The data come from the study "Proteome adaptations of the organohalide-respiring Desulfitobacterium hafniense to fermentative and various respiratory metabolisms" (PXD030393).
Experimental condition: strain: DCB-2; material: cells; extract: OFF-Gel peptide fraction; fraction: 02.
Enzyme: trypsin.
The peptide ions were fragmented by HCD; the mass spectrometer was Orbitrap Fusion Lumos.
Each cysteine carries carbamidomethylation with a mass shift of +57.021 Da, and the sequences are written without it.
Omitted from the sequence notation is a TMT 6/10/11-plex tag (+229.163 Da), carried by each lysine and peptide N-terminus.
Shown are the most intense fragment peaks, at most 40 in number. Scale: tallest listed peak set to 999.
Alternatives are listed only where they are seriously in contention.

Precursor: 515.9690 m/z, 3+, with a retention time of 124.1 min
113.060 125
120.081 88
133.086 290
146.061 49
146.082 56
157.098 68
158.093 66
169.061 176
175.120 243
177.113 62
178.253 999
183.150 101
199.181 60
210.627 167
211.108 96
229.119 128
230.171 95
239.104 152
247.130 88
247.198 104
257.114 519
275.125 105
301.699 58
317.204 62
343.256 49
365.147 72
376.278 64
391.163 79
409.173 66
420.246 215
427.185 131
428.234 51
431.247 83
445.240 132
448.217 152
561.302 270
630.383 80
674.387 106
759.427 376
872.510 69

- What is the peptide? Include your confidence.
  W[Trp->Kynurenin]PIEILLSGER, fairly high

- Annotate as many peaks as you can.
  y(1)-NH3 = 158.09 | y(1) = 175.12 | intact tag = 230.17 | b(1) = 420.25 | y(4) = 448.22 | y(5) = 561.30 | b(3) = 630.38 | y(6) = 674.39 | b(4) = 759.43 | b(5) = 872.51

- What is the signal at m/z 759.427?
  The signal at m/z 759.427 corresponds to b(4), namely the first 4 residues (WPIE), charge 1+.

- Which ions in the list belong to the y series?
  y1, y4, y5 and y6.

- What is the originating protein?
  Metal dependent phosphohydrolase (Dhaf_4085, B8FT78), residues 68 to 78.